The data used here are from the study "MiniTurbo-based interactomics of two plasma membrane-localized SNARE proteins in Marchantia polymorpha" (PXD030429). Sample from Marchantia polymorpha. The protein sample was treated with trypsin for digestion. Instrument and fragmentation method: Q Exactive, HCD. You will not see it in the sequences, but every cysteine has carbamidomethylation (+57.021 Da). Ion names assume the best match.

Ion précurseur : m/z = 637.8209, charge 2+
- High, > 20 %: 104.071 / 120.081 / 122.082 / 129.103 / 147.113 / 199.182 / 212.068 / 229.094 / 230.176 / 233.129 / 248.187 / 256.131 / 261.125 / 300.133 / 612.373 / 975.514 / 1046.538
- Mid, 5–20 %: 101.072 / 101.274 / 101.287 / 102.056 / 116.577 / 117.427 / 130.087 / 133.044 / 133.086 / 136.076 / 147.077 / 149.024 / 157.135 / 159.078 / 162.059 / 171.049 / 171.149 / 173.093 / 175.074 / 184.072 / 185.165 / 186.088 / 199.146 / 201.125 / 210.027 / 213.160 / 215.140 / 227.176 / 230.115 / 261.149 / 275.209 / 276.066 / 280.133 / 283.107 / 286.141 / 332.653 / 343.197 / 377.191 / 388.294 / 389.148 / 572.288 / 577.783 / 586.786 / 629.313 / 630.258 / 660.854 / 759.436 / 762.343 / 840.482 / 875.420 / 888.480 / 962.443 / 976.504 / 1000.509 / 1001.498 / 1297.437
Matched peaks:
147.113  y1 +K
275.209  y2 +K
388.294  y3 +L
759.436  y7
888.480  y8 +E
975.514  y9 +S
229.094  b2 +NN
300.133  b3 +A
129.103  y1-H2O
130.087  y1-NH3
572.288  y11-NH3++
212.068  b2-NH3
283.107  b3-NH3
629.313  precursor-NH3++
102.056  E immonium
Interpretation: NNASENAADLKK, probability 99%
Intensity explained: 26%; Backbone bonds with an ion: 7 of 11; Observed mass: 1273.627 Da